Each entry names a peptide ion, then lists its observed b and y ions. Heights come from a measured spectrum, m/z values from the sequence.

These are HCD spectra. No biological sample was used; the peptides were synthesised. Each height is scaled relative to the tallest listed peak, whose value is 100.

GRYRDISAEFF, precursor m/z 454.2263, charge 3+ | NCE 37
(166.086, 84) y1
(214.130, 3) b2
(267.151, 5) b4^2
(313.155, 8) y2
(324.664, 71) b5^2
(381.206, 5) b6^2
(424.722, 26) b7^2
(460.241, 33) b8^2
(524.762, 100) b9^2
(598.296, 4) b10^2
(648.321, 2) b5
(848.437, 2) b7
(919.474, 4) b8
(1048.517, 5) b9

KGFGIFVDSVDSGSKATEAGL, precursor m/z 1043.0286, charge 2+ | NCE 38
(132.102, 18) y1
(186.124, 26) b2
(189.123, 26) y2
(260.160, 18) y3
(333.192, 53) b3
(390.214, 47) b4
(490.251, 6) y5
(503.298, 100) b5
(518.251, 6) y11^2
(650.366, 53) b6
(689.383, 18) y7
(749.434, 44) b7
(798.407, 12) b16^2
(833.436, 9) y9
(864.461, 44) b8
(920.468, 12) y10
(951.493, 18) b9
(1035.495, 6) y11
(1050.562, 18) b10
(1165.589, 24) b11
(1221.596, 6) y13
(1252.621, 6) b12
(1309.642, 6) b13
(1396.674, 9) b14

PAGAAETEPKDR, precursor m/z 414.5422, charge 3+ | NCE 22
(169.097, 17) b2
(175.119, 7) y1
(226.119, 2) b3
(258.150, 25) y4^2
(297.156, 1) b4
(368.193, 2) b5
(373.196, 15) y6^2
(437.717, 2) y7^2
(473.235, 13) y8^2
(497.235, 8) b6
(508.754, 6) y9^2
(515.294, 23) y4
(534.254, 5) b11^2
(537.265, 100) y10^2
(572.783, 91) y11^2
(598.283, 2) b7
(644.336, 2) y5
(727.326, 3) b8
(745.384, 7) y6
(874.427, 2) y7

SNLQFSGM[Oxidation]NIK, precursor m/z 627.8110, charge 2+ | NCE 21
(147.113, 15) y1
(202.082, 67) b2
(260.197, 3) y2
(315.166, 54) b3
(374.240, 6) y3
(443.225, 37) b4
(470.731, 11) y8^2
(521.275, 3) y4
(527.273, 59) y9^2
(578.297, 28) y5
(584.295, 4) y10^2
(590.293, 23) b5
(665.329, 67) y6
(677.325, 7) b6
(812.397, 100) y7
(881.382, 1) b8
(940.456, 45) y8
(1053.540, 13) y9
(1108.509, 7) b10

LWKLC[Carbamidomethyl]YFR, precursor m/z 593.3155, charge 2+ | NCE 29
(175.119, 8) y1
(300.171, 28) b2
(322.187, 4) y2
(428.266, 4) b3
(443.734, 59) y6^2
(485.251, 7) y3
(536.773, 37) y7^2
(541.350, 10) b4
(645.281, 44) y4
(758.365, 89) y5
(886.460, 100) y6
(1072.540, 9) y7

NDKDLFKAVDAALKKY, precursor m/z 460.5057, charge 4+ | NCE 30
(182.081, 24) y1
(230.077, 17) b2
(310.176, 52) y2
(311.700, 15) y5^2
(347.218, 77) y6^2
(404.732, 34) y7^2
(438.271, 38) y3
(454.266, 19) y8^2
(473.199, 33) b4
(489.785, 53) y9^2
(494.617, 33) y13^3
(537.315, 52) y14^3
(551.355, 34) y4
(553.314, 15) b15^3
(553.832, 43) y10^2
(573.793, 66) b10^2
(575.658, 100) y15^3
(586.283, 27) b5
(622.392, 19) y5
(627.366, 26) y11^2
(683.908, 11) y12^2
(693.429, 17) y6
(733.352, 25) b6
(741.422, 26) y13^2
(808.456, 35) y7

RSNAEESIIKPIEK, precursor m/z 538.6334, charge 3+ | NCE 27
(147.113, 56) y1
(276.155, 16) y2
(279.635, 7) b5^2
(307.697, 9) y5^2
(344.156, 11) b6^2
(358.183, 7) b3
(364.239, 29) y6^2
(387.672, 19) b7^2
(389.239, 4) y3
(420.781, 15) y7^2
(429.220, 29) b4
(444.215, 3) b8^2
(464.297, 62) y8^2
(486.292, 78) y4
(500.757, 3) b9^2
(528.819, 23) y9^2
(558.263, 54) b5
(613.330, 6) b11^2
(614.387, 63) y5
(669.872, 13) b12^2
(685.880, 5) y12^2
(687.306, 64) b6
(727.471, 100) y6
(734.394, 36) b13^2
(774.338, 87) b7
(840.555, 19) y7
(887.422, 60) b8
(927.587, 23) y8
(1000.506, 54) b9
(1056.630, 6) y9
(1128.601, 8) b10

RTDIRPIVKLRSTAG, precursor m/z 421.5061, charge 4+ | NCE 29
(147.076, 5) y2
(258.156, 1) b2
(321.688, 4) b5^2
(366.722, 4) y7^2
(370.214, 6) b6^2
(373.183, 100) b3
(398.256, 2) b10^3
(426.756, 19) b7^2
(437.614, 87) y12^3
(450.289, 1) b11^3
(476.290, 11) b8^2
(479.300, 1) b12^3
(486.267, 1) b4
(491.257, 7) y5
(512.983, 14) b13^3
(521.324, 4) y10^2
(536.662, 16) b14^3
(540.338, 8) b9^2
(604.341, 17) y6
(732.436, 9) y7

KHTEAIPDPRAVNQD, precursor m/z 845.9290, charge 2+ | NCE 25
(266.161, 7) b2
(367.209, 2) b3
(496.251, 2) b4
(567.289, 4) b5
(680.373, 26) b6
(779.410, 3) b14^2
(781.882, 25) y14^2
(799.406, 100) y7
(892.452, 57) b8
(1011.485, 21) y9
(1124.569, 3) y10
(1195.607, 2) y11
(1324.649, 1) y12
(1425.697, 4) y13

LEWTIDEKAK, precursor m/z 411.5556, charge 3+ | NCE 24
(147.113, 9) y1
(218.150, 8) y2
(238.147, 11) y4^2
(243.134, 59) b2
(295.661, 6) y5^2
(346.245, 9) y3
(352.203, 6) y6^2
(402.727, 21) y7^2
(429.213, 6) b3
(475.287, 17) y4
(495.766, 100) y8^2
(530.261, 11) b4
(560.288, 32) y9^2
(590.314, 65) y5
(703.398, 62) y6
(804.446, 61) y7